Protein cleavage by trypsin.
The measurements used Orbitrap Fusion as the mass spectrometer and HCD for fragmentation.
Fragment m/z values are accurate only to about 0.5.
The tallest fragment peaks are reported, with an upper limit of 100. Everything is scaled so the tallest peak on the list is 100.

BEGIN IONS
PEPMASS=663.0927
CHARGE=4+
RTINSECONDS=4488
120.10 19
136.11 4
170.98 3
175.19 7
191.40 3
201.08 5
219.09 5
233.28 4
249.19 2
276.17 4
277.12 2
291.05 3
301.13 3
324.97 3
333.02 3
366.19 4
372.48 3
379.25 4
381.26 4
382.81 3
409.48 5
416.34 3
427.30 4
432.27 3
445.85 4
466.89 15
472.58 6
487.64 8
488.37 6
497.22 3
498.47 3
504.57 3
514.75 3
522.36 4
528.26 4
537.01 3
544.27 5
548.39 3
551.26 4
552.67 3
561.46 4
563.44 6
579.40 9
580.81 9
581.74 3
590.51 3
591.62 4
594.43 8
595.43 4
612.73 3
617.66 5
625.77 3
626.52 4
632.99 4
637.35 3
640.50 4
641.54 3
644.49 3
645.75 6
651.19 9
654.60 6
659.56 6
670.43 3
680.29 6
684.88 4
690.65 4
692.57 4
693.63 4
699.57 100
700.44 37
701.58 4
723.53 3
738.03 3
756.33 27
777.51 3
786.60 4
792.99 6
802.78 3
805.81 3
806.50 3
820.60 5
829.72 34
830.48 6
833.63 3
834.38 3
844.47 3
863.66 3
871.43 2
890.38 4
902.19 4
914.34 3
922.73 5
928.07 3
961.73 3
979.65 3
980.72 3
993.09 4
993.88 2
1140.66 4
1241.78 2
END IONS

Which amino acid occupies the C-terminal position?
Arginine, R.

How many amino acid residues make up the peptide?
23 residues in total.

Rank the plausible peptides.
SRTAYLNGEFLPLDEARVPVMDR
Certainty: near certain, 99%
Could also be: none

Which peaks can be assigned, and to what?
- y1, 175.19
- y10 2+, 594.43
- y11 2+, 651.19
- y12 2+, 699.57
- y12 3+, 466.89
- y13 2+, 756.33
- y14 2+, 829.72
- b4, 416.34
- b5, 579.40
- b6, 692.57
- b7, 806.50
- b8, 863.66
- F immonium, 120.10
- Y immonium, 136.11

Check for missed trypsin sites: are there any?
n = 2; after R2 and R17.